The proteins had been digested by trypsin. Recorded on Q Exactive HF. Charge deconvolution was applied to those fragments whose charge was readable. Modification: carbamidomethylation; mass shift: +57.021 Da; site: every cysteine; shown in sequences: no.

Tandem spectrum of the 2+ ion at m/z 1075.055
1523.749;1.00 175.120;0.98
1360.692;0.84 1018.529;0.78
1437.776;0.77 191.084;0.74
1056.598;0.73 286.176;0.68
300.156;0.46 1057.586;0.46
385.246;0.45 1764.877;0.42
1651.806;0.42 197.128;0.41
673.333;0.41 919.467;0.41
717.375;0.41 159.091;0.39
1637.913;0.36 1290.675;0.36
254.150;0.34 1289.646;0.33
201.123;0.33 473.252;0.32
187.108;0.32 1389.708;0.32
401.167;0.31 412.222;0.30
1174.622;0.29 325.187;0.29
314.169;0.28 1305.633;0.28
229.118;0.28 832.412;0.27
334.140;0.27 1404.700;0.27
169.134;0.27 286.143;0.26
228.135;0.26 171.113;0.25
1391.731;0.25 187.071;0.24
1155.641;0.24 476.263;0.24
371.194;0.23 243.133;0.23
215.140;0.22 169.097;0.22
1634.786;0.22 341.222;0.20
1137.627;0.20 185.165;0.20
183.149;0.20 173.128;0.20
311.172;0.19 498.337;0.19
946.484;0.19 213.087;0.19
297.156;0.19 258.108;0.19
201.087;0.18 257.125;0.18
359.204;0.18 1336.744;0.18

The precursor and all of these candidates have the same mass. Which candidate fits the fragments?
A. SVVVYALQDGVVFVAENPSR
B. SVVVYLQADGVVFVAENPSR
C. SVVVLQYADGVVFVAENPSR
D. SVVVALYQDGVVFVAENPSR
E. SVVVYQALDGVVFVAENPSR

Option C, SVVVLQYADGVVFVAENPSR. Matched b and y ion counts: 12 for A, 13 for B, 16 for C, 12 for D and 12 for E.

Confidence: 90%
Fragment matches: b2-H2O at 169.097; y1 at 175.120; b2 at 187.108; b3 at 286.176; internal VAE at 300.156; y3 at 359.204; internal DGVV at 371.194; b4 at 385.246; y4 at 473.252; b5 at 498.337; y6 at 673.333; y8 at 919.467; y9 at 1018.529; y11 at 1174.622; y12 at 1289.646; y13 at 1360.692; y14 at 1523.749; y15-NH3 at 1634.786; y15 at 1651.806; y16 at 1764.877